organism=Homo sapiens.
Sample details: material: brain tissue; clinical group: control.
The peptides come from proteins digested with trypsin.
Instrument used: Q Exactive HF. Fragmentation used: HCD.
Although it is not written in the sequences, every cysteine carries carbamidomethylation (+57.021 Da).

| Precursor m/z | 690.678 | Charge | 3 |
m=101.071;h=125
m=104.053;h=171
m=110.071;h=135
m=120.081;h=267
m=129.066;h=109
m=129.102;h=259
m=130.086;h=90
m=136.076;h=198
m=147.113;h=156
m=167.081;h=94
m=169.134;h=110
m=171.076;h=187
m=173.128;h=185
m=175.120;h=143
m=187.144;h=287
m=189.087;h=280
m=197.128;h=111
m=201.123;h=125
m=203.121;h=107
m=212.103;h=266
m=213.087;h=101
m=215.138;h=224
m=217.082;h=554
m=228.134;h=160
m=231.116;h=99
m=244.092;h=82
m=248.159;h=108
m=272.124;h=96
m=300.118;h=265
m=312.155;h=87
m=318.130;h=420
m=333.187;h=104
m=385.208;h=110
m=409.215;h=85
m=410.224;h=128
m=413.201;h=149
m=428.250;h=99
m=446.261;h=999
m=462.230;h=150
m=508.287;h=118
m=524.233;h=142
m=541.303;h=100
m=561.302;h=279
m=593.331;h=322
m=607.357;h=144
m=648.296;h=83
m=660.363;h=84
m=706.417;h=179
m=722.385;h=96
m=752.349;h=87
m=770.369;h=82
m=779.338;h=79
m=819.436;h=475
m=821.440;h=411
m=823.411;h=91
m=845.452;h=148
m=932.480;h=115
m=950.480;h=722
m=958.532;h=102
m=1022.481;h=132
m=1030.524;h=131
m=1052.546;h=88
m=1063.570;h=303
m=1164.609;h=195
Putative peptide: QPSLDVEVGDPNPDVVSFR
Match probability: 0.90
Molecular formula: C90H140N24O32
Backbone bonds with an ion: 7 of 18
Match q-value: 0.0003
Protein: Dual specificity calcium/calmodulin-dependent 3',5'-cyclic nucleotide phosphodiesterase 1B (PDE1B, Q01064)
Protein positions: 464-482
Organism: Homo sapiens
Neutral mass: 2069.012 Da
Order not shown by the fragments: Q1-D10, P11-N12, S17-F18
Explained peaks:
m=101.071;h=125 "a1"
m=104.053;h=171 "n/a"
m=110.071;h=135 "n/a"
m=120.081;h=267 "imm(F)"
m=129.066;h=109 "n/a"
m=129.102;h=259 "n/a"
m=130.086;h=90 "n/a"
m=136.076;h=198 "n/a"
m=147.113;h=156 "n/a"
m=167.081;h=94 "n/a"
m=169.134;h=110 "n/a"
m=171.076;h=187 "n/a"
m=173.128;h=185 "n/a"
m=175.120;h=143 "y1"
m=187.144;h=287 "n/a"
m=189.087;h=280 "n/a"
m=197.128;h=111 "n/a"
m=201.123;h=125 "n/a"
m=203.121;h=107 "n/a"
m=212.103;h=266 "n/a"
m=213.087;h=101 "n/a"
m=215.138;h=224 "n/a"
m=217.082;h=554 "n/a"
m=228.134;h=160 "n/a"
m=231.116;h=99 "n/a"
m=244.092;h=82 "n/a"
m=248.159;h=108 "n/a"
m=272.124;h=96 "n/a"
m=300.118;h=265 "n/a"
m=312.155;h=87 "n/a"
m=318.130;h=420 "n/a"
m=333.187;h=104 "n/a"
m=385.208;h=110 "n/a"
m=409.215;h=85 "y3"
m=410.224;h=128 "y7 2+"
m=413.201;h=149 "n/a"
m=428.250;h=99 "n/a"
m=446.261;h=999 "n/a"
m=462.230;h=150 "n/a"
m=508.287;h=118 "y4"
m=524.233;h=142 "b5-NH3"
m=541.303;h=100 "n/a"
m=561.302;h=279 "n/a"
m=593.331;h=322 "n/a"
m=607.357;h=144 "y5"
m=648.296;h=83 "n/a"
m=660.363;h=84 "n/a"
m=706.417;h=179 "n/a"
m=722.385;h=96 "y6"
m=752.349;h=87 "b7-NH3"
m=770.369;h=82 "n/a"
m=779.338;h=79 "n/a"
m=819.436;h=475 "y7"
m=821.440;h=411 "n/a"
m=823.411;h=91 "n/a"
m=845.452;h=148 "n/a"
m=932.480;h=115 "n/a"
m=950.480;h=722 "n/a"
m=958.532;h=102 "n/a"
m=1022.481;h=132 "b10-H2O"
m=1030.524;h=131 "y9"
m=1052.546;h=88 "n/a"
m=1063.570;h=303 "n/a"
m=1164.609;h=195 "n/a"
Probable second peptide in the scan: TDTLEDLFPTTK (2+), giving 147.11 is y1; 217.08 is b2; 248.16 is y2; 318.13 is b3; 446.26 is y4; 593.33 is y5; 706.42 is y6; 821.44 is y7; 950.48 is y8; 1063.57 is y9; 1164.61 is y10